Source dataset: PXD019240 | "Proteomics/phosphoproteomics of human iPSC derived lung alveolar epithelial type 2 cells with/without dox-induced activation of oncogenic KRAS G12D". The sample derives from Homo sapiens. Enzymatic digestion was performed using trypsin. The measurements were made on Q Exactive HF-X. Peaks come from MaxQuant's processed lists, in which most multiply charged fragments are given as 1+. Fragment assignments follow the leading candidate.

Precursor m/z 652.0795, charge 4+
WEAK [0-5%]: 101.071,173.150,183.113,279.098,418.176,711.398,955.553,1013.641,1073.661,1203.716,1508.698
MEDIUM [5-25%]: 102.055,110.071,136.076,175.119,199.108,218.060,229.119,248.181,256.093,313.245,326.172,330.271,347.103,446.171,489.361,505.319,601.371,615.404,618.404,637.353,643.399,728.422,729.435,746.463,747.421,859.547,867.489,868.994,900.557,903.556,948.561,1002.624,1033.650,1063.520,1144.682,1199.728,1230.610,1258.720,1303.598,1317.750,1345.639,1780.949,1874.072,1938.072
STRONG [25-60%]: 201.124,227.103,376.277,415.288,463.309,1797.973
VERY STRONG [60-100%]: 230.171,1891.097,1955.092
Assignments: 376.277 (y1) | 463.309 (y2) | 728.422 (y4) | 955.553 (y6) | 1230.610 (y8) | 1345.639 (y9) | 1508.698 (y10) | 229.119 (b2) | 643.399 (b4) | 711.398 (y4-NH3) | 201.124 (a2) | 615.404 (a4) | 326.172 (internal PEV) | 101.071 (imm Q) | 102.055 (imm E) | 110.071 (imm H) | 136.076 (imm Y) | 230.171 (tag ion)
What it could be: {"DIGK[+229.1629]PEVEYDC[+57.0215]DNLQHSK[+229.1629]": "99%"}
Modified residues: a TMT 6/10/11-plex tag on K4, carbamidomethylation on C11 and a TMT 6/10/11-plex tag on K18 | Calculated mass: 2604.2896 Da | Precursor mass error: -0.3 ppm | Bond coverage: 9 of 17 | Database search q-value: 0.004 | Precursor neutral mass: 2604.289 Da | Order taken from the database: D1-I2, G3-K4, P5-E8, C11-D12, N13-L14, Q15-H16